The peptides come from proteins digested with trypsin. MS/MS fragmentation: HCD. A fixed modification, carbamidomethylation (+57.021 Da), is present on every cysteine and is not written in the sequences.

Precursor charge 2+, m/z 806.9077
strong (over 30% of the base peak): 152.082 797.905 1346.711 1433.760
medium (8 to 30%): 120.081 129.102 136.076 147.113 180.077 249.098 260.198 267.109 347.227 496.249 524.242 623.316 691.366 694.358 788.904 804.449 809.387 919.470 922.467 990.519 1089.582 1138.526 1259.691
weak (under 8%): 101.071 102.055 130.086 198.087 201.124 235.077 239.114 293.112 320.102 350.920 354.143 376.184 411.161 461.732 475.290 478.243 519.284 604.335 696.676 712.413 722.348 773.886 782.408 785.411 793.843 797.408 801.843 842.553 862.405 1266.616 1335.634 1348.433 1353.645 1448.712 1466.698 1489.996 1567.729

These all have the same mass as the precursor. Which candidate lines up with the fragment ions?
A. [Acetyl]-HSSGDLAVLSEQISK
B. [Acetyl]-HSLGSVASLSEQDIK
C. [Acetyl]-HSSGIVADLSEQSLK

Option C, [Acetyl]-HSSGIVADLSEQSLK. Looking at matched b and y ions, we get 19 for A, 14 for B and 27 for C.

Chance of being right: 99%
Ions assigned: Q immonium = 101.07 | E immonium = 102.06 | y1-H2O = 129.10 | y1-NH3 = 130.09 | y1 = 147.11 | a1 = 152.08 | b1 = 180.08 | internal-LS = 201.12 | a2 = 239.11 | b2-H2O = 249.10 | y2 = 260.20 | b2 = 267.11 | y3 = 347.23 | b3 = 354.14 | b4 = 411.16 | b9^2+ = 461.73 | y4 = 475.29 | b10-H2O^2+ = 496.25 | b5 = 524.24 | y5 = 604.34 | b6 = 623.32 | y6 = 691.37 | b7 = 694.36 | p-H2O^2+ = 797.91 | y7 = 804.45 | b8 = 809.39 | y8 = 919.47 | b9 = 922.47 | y9 = 990.52 | y10 = 1089.58 | b11 = 1138.53 | y12 = 1259.69 | b12 = 1266.62 | b13-H2O = 1335.63 | y13 = 1346.71 | b13 = 1353.65 | y14 = 1433.76 | b14-H2O = 1448.71 | b14 = 1466.70